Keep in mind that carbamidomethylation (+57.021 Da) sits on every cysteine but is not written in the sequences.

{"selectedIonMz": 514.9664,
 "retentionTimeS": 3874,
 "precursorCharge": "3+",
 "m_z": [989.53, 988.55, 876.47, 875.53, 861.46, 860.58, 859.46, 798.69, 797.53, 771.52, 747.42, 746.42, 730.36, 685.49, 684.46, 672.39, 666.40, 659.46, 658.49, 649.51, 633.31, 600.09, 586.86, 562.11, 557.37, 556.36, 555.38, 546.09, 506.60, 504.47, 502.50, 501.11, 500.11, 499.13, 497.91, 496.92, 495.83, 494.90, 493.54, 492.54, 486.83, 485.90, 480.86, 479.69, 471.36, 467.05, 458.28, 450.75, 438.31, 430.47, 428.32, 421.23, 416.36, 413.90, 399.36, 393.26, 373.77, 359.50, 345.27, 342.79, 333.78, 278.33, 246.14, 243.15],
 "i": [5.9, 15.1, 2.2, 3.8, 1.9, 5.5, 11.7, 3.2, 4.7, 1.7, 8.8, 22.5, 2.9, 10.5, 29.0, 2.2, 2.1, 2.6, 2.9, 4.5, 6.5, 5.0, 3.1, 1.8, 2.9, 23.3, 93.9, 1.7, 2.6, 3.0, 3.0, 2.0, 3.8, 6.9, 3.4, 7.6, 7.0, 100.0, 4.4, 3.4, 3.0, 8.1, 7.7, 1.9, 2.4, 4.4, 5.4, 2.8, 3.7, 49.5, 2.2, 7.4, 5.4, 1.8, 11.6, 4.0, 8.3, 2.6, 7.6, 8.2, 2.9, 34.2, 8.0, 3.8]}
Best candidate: ERFEALIEPLVAR
Posterior probability: 0.99
Elemental formula: C70H115N19O20
Theoretical neutral mass: 1541.8566 Da
Error: +13.5 ppm
Explained intensity: 77%
Cleavages seen: 7 of 12
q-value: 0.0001
Observed mass: 1541.877 Da
Identified fragments: 246.14 (y2) | 278.33 (y5 2+) | 342.79 (y6 2+) | 345.27 (y3) | 373.77 (b6 2+) | 399.36 (y7 2+) | 430.47 (b7 2+) | 458.28 (y4) | 485.90 (b8-H2O 2+) | 494.90 (b8 2+) | 555.38 (y5) | 556.36 (y5 13C) | 633.31 (b5) | 649.51 (b11 2+) | 666.40 (y6-H2O) | 684.46 (y6) | 685.49 (y6 13C) | 746.42 (b6) | 747.42 (b6 13C) | 797.53 (y7) | 859.46 (b7) | 860.58 (b7 13C) | 988.55 (b8) | 989.53 (b8 13C)

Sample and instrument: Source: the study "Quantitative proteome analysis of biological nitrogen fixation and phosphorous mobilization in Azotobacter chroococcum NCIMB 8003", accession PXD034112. The sample: organism: Azotobacter chroococcum; strain: NCIMB 8003; material: cells. Cleaved with trypsin. Fragmentation was carried out by CID, with Orbitrap Fusion as the instrument. Fragment masses are of low resolution, good to about 0.5 m/z.